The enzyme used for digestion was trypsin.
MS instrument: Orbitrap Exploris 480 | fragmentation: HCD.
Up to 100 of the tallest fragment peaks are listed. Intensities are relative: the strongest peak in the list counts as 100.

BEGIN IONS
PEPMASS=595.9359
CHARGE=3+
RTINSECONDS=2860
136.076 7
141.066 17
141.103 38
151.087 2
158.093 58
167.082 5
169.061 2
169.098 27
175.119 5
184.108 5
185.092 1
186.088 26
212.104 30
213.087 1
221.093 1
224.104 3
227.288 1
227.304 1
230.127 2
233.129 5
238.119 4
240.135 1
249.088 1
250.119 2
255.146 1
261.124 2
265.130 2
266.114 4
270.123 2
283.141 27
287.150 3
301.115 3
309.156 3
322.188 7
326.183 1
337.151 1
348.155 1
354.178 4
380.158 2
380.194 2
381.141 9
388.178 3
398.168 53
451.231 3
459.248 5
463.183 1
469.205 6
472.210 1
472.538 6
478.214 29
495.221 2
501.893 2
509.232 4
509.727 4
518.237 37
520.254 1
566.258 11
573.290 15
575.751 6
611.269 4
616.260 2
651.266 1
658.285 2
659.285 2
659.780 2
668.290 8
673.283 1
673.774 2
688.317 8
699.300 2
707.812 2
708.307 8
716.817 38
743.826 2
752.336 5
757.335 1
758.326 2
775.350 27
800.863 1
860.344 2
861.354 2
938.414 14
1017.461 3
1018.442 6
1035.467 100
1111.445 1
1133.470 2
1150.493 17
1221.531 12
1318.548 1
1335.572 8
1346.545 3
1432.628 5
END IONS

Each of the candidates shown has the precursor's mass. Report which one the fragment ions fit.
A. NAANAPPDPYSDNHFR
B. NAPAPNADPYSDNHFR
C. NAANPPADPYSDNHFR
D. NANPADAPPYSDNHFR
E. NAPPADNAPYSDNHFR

Candidate B: NAPAPNADPYSDNHFR.

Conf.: 99%
Fragment annotation: 175.119 -> y1 | 322.188 -> y2 | 459.248 -> y3 | 230.127 -> y3++ | 573.290 -> y4 | 287.150 -> y4++ | 688.317 -> y5 | 775.350 -> y6 | 388.178 -> y6++ | 938.414 -> y7 | 1035.467 -> y8 | 518.237 -> y8++ | 1150.493 -> y9 | 575.751 -> y9++ | 1221.531 -> y10 | 611.269 -> y10++ | 1335.572 -> y11 | 668.290 -> y11++ | 1432.628 -> y12 | 716.817 -> y12++ | 752.336 -> y13++ | 501.893 -> y13+++ | 800.863 -> y14++ | 186.088 -> b2 | 283.141 -> b3 | 354.178 -> b4 | 451.231 -> b5 | 757.335 -> y6-H2O | 758.326 -> y6-NH3 | 1017.461 -> y8-H2O | 1018.442 -> y8-NH3 | 509.232 -> y8-H2O++ | 509.727 -> y8-NH3++ | 1133.470 -> y9-NH3 | 1318.548 -> y11-NH3 | 659.285 -> y11-H2O++ | 659.780 -> y11-NH3++ | 707.812 -> y12-H2O++ | 708.307 -> y12-NH3++ | 743.826 -> y13-NH3++ | 169.061 -> b2-NH3 | 265.130 -> b3-H2O | 266.114 -> b3-NH3 | 337.151 -> b4-NH3 | 158.093 -> a2 | 255.146 -> a3 | 326.183 -> a4 | 141.103 -> internal-AP-CO | 169.098 -> internal-AP | 184.108 -> internal-PN-CO | 185.092 -> internal-DP-CO | 212.104 -> internal-PN | 213.087 -> internal-DP | 233.129 -> internal-PY-CO | 240.135 -> internal-APA | 261.124 -> internal-PY | 301.115 -> internal-NAD | 348.155 -> internal-PYS | 380.194 -> internal-PAPN | 398.168 -> internal-PNAD | 463.183 -> internal-DPYS | 495.221 -> internal-PNADP | 566.258 -> internal-PAPNAD | 658.285 -> internal-PNADPY | 136.076 -> imm(Y)